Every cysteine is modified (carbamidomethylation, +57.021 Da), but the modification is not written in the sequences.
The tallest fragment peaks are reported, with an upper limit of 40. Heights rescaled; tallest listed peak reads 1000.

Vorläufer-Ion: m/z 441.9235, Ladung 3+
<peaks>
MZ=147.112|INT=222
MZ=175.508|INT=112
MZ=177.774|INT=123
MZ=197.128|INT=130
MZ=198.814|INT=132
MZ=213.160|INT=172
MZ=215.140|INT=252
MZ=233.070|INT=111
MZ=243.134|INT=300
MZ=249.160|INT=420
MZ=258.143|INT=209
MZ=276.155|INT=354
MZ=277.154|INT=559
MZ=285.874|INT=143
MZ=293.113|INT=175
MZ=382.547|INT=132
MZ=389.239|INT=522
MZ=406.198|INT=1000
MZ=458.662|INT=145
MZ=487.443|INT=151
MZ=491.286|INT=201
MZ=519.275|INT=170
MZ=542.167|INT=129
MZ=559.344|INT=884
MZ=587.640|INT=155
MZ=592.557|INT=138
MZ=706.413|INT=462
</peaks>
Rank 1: LYEIVFGILEK
Certainty: almost certain, 99%
Not ruled out: none close
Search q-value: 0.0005
Peak annotations:
<peaks>
MZ=147.112|INT=222 y1
MZ=175.508|INT=112 ?
MZ=177.774|INT=123 ?
MZ=197.128|INT=130 ?
MZ=198.814|INT=132 ?
MZ=213.160|INT=172 internal-IV
MZ=215.140|INT=252 internal-EI-CO
MZ=233.070|INT=111 ?
MZ=243.134|INT=300 internal-EI
MZ=249.160|INT=420 a2
MZ=258.143|INT=209 y2-H2O
MZ=276.155|INT=354 y2
MZ=277.154|INT=559 b2
MZ=285.874|INT=143 ?
MZ=293.113|INT=175 internal-YE
MZ=382.547|INT=132 ?
MZ=389.239|INT=522 y3
MZ=406.198|INT=1000 b3
MZ=458.662|INT=145 ?
MZ=487.443|INT=151 ?
MZ=491.286|INT=201 a4
MZ=519.275|INT=170 b4
MZ=542.167|INT=129 ?
MZ=559.344|INT=884 y5
MZ=587.640|INT=155 ?
MZ=592.557|INT=138 ?
MZ=706.413|INT=462 y6
</peaks>

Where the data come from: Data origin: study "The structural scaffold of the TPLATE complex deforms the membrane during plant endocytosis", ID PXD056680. Derived from Arabidopsis thaliana. Digestion of the proteins employed trypsin.